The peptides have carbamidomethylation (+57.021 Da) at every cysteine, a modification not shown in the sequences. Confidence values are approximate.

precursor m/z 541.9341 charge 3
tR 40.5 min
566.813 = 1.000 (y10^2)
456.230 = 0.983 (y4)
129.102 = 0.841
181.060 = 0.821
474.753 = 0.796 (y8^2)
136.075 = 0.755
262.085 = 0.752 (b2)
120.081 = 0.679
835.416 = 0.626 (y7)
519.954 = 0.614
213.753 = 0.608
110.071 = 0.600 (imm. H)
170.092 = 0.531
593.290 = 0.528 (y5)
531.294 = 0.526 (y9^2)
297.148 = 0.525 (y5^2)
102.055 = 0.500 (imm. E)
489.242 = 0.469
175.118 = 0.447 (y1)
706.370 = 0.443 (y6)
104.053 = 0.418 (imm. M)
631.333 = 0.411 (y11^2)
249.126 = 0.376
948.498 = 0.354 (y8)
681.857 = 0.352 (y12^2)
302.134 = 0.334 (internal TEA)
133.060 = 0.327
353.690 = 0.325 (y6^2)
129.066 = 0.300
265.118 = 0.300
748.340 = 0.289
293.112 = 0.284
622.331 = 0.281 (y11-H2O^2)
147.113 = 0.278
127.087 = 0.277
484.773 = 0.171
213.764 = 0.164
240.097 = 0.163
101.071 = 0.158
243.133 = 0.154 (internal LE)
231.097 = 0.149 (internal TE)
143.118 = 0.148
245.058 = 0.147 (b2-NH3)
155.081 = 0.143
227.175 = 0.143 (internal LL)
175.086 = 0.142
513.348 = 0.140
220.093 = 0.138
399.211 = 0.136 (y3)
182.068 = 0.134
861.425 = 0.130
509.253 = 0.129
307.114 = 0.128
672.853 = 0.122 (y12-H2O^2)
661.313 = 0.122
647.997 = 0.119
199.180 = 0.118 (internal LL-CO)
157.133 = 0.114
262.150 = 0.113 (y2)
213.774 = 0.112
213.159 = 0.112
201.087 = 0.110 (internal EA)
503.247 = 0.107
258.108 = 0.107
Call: NM(ox)TEALLELHGHSR (almost certain)
Mods: oxidation on M2 | Theoretical neutral mass: 1622.7835 Da | Error: -1.9 ppm | Bond coverage: 12 of 13 | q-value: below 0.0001 | Measured neutral mass: 1622.780 Da | Order not fixed by the main ion series: N1-M2

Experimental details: The analysed material came from Mus musculus. Experimental condition: material: brain lysate; extract: RNA pulldown eluate (biotin elution). Protease used: trypsin. MS used: Q Exactive HF.